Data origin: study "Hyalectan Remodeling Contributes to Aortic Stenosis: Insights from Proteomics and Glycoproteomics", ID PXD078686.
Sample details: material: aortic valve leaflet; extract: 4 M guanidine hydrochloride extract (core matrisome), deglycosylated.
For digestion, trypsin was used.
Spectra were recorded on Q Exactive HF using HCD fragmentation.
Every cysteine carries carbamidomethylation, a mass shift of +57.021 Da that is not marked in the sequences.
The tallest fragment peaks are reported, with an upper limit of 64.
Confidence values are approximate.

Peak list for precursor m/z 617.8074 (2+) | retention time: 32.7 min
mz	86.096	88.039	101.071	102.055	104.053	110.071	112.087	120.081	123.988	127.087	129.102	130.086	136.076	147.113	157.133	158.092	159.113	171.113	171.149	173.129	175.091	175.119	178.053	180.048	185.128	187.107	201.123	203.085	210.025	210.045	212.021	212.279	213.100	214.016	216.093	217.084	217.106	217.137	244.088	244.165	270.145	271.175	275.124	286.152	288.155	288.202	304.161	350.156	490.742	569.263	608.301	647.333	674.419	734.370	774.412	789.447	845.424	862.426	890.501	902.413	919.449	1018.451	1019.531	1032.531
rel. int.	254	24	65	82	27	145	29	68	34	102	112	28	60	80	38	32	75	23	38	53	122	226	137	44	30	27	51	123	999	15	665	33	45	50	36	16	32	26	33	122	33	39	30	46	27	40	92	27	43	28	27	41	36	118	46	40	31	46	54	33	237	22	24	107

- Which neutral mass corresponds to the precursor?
  1233.600 Da, found by subtracting 1.00728 from the m/z and multiplying the difference by 2.

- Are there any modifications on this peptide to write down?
  No, none to report.

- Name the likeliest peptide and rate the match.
  AMLGQSTEELR (almost certain, 99%)

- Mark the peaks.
  - 86.096: immonium L/I
- 101.071: immonium Q
- 102.055: immonium E
- 104.053: immonium M
- 112.087: immonium R-NH3
- 158.092: y1-NH3
- 175.091: a2
- 175.119: y1
- 203.085: b2
- 271.175: y2-NH3
- 288.202: y2
- 647.333: y5
- 734.370: y6
- 862.426: y7
- 902.413: y8-NH3
- 919.449: y8
- 1032.531: y9

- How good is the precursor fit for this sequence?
  Calc. m/z 617.8084, error -1.7 ppm.

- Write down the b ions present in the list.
  b2.

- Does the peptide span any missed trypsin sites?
  No.